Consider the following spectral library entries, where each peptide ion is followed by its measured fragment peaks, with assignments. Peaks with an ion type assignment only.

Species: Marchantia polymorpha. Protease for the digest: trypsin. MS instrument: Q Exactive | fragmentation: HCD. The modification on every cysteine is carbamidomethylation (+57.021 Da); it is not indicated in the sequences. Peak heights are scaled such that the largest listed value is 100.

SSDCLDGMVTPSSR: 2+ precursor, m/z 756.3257
157.062	14	b2-H2O
175.072	12	b2
272.090	25	b3-H2O
290.101	35	b3
446.238	100	y4
547.286	74	y5
646.352	52	y6
834.413	63	y8
949.445	83	y9
Est. probability: 0.99

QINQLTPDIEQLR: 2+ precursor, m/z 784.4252
101.072	37	a1
102.055	20	imm E
175.119	22	y1
214.155	46	a2
225.125	13	b2-NH3
242.151	24	b2
312.192	37	internal-LTP
339.167	20	b3-NH3
356.194	33	b3
467.227	23	b4-NH3
870.469	100	y7
971.515	62	y8
1084.603	20	y9
1326.693	15	y11
Est. probability: 0.99

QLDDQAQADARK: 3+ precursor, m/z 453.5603
101.072	73	a1
129.103	97	y1-H2O
147.114	29	y1
225.125	36	b2-NH3
374.252	83	y3
435.229	37	y8-H2O 2+
435.725	37	y8-NH3 2+
489.279	30	y4
559.265	34	y10 2+
560.318	100	y5
582.254	47	b5-H2O
671.340	26	y6-NH3
688.374	43	y6
759.406	75	y7
Est. probability: 0.99

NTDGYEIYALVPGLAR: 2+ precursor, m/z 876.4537
136.076	31	imm Y
175.120	16	y1
188.103	14	a2
198.088	6	b2-H2O
199.072	7	b2-NH3
216.098	26	b2
246.157	7	y2
388.149	10	b4
416.265	7	y4
465.163	5	internal-DGYE
496.288	9	y5-NH3
513.316	100	y5
534.182	5	b5-NH3
612.387	33	y6
662.243	5	b6-H2O
663.228	13	b6-NH3
680.253	8	b6
725.473	19	y7
775.336	6	b7-H2O
796.505	35	y8
959.570	73	y9
1072.658	26	y10
1201.694	18	y11
Est. probability: 0.99

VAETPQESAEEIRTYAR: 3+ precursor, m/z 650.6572
101.072	3	imm Q
102.055	4	imm E
136.076	12	imm Y
143.118	27	a2
171.113	41	b2
175.120	5	y1
201.087	8	internal-AE
203.103	6	internal-ET-CO
213.087	7	internal-ET-H2O
226.119	8	internal-PQ
231.098	6	internal-ET
265.119	3	internal-TY
300.156	12	b3
302.134	7	internal-AET
390.233	6	y6 2+
401.204	7	b4
534.302	8	internal-IRTY
550.943	5	y14 3+
554.793	3	y9 2+
598.308	15	y10 2+
662.829	11	y11 2+
718.347	4	y12-NH3 2+
718.849	5	y12-NH3 2+ M+1
726.861	10	y12 2+
766.872	6	y13-NH3 2+
775.385	100	y13 2+
825.911	24	y14 2+
881.430	8	y15-H2O 2+
890.432	29	y15 2+
925.949	14	y16 2+
926.450	18	y16 2+ M+1
Est. probability: 0.99

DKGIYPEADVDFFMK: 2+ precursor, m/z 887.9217
102.056	10	imm E
104.054	12	imm M
120.081	43	imm F
129.103	83	y1-H2O
130.087	11	y1-NH3
136.076	40	imm Y
147.113	22	y1
171.114	10	internal-GI
216.136	12	a2
226.119	42	b2-H2O
227.104	10	b2-NH3
244.130	31	b2
278.154	19	y2
283.141	23	b3-H2O
301.151	35	b3
334.179	10	internal-GIY
386.241	43	a4
413.168	16	internal-PEAD
414.236	35	b4
425.225	12	y3
461.204	20	internal-YPEA
572.292	25	y4
577.299	40	b5
627.264	17	internal-PEADVD
687.319	16	y5
786.395	14	y6
830.404	11	y14 2+
972.446	12	y8
1198.550	100	y10
1361.613	48	y11
Est. probability: 0.99